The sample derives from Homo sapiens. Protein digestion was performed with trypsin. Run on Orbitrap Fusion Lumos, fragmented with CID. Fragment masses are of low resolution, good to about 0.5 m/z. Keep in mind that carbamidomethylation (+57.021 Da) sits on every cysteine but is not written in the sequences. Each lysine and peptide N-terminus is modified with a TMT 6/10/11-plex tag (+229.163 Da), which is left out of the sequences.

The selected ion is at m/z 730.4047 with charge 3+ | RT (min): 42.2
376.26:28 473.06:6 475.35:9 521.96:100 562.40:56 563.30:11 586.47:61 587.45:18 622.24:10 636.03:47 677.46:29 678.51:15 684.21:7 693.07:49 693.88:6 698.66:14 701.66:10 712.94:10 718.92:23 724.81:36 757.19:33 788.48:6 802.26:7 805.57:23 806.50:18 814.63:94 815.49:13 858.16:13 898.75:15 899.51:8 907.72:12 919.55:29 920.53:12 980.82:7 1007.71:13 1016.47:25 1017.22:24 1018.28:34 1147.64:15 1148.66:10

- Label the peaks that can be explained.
  376.26 y1 +K | 475.35 y2 +V | 562.40 y3 +S | 677.46 y4 +D | 919.55 y6 +NQ | 1147.64 y8 +EV | 802.26 y12++ | 521.96 b5++ | 586.47 b6++ +E | 636.03 b7++ +V | 693.07 b8++ +N | 757.19 b9++ +Q | 814.63 b10++ +D | 858.16 b11++ +S | 907.72 b12++ +V | 788.48 y5-NH3 | 805.57 y5 or b10-H2O++ | 724.81 prec-H2O+++ | 563.30 y3 13C | 678.51 y4 13C | 920.53 y6 13C | 1148.66 y8 13C

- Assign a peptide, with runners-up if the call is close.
  KPNEDEVNQDSVK (0.99)

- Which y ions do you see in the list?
  y1, y2, y3, y4, y6, y8 and y12.

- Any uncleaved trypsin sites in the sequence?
  It has none.